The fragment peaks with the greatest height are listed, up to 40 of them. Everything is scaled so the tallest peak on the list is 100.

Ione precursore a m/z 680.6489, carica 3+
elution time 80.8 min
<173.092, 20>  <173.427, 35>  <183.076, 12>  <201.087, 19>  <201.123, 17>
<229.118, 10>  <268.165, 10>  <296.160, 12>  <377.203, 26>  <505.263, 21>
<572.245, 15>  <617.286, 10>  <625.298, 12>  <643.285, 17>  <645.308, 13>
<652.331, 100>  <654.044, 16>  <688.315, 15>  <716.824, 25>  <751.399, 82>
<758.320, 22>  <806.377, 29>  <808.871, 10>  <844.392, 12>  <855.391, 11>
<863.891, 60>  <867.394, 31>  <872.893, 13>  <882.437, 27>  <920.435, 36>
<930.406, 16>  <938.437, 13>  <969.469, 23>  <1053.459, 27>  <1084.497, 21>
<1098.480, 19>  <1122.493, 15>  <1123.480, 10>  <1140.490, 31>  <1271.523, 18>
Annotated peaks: 173.09 [a(2)]; 183.08 [b(2)-18]; 201.09 [b(2)]; 201.12 [internal ID-28]; 229.12 [internal ID]; 296.16 [b(3)-18]; 377.20 [y(3)]; 505.26 [y(4)]; 652.33 [y(5)]; 751.40 [y(6)]; 806.38 [y(14)^2]; 863.89 [y(15)^2]; 867.39 [b(8)-18]; 882.44 [y(7)]; 920.44 [y(16)^2]; 938.44 [b(9)-18]; 969.47 [y(8)]; 1053.46 [b(10)-18]; 1084.50 [y(9)]; 1140.49 [b(11)-18]; 1271.52 [b(12)-18]
Sequence: EAIDARNDADSMVFQTEK 99%
Mass error: -0.8 ppm; Matched intensity: 68%; Backbone bonds with an ion: 10 of 17; Observed mass: 2038.925 Da; Residues whose order the peaks leave open: E1-A2, A5-A9, T16-K18

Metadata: Recorded for this sample: material: cell lysate; treatment: vehicle (DMSO); time: 4 h. The proteins underwent trypsin digestion. The instrument in this experiment was Orbitrap Fusion.